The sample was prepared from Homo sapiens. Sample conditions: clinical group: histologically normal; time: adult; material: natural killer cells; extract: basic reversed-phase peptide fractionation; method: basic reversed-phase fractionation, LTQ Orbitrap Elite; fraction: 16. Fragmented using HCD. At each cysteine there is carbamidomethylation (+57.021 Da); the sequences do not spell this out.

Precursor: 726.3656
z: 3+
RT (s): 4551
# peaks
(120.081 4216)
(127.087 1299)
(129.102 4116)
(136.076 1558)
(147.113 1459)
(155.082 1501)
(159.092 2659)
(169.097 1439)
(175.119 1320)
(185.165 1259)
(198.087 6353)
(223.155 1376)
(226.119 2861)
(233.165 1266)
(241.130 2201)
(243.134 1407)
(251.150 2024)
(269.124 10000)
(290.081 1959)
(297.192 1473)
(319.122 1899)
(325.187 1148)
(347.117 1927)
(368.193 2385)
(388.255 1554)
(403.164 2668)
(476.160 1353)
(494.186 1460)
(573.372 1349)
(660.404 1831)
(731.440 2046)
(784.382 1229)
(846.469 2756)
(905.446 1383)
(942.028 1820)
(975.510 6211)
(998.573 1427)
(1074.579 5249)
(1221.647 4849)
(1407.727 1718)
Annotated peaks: 147.113: y1 +K; 388.255: y4 +GLA; 573.372: y6 +GK; 660.404: y7 +S; 731.440: y8 +A; 846.469: y9 +D; 975.510: y10 +E; 1074.579: y11 +V; 1221.647: y12 +F; 1407.727: y13 +W; 784.382: y14^2+ +C; 905.446: y16^2+ +IE; 198.087: b2 +[+43.0058]-GP; 269.124: b3 +A; 368.193: b4 +V; 129.102: y1-H2O; 241.130: a3; 169.097: int(PA); 243.134: int(IE); 290.081: int(EC); 319.122: int(CW-CO); 347.117: int(CW); 403.164: int(IEC); 476.160: int(ECW); 494.186: int(CWF); 120.081: immonium F; 159.092: immonium W
Best match: [+43.0058]-GPAVIECWFVEDASGKGLAK
Posterior probability: 99%
Molecular formula: C97H149N25O30S
Calculated mass: 2176.0623 Da
Precursor error: +5.8 ppm
Share of listed intensity explained: 79%
Bonds covered: 14 of 19
Protein match: Tapasin (TAPBP, O15533)
Protein positions: 21-40
Protein's organism: Homo sapiens
Precursor neutral mass: 2176.075 Da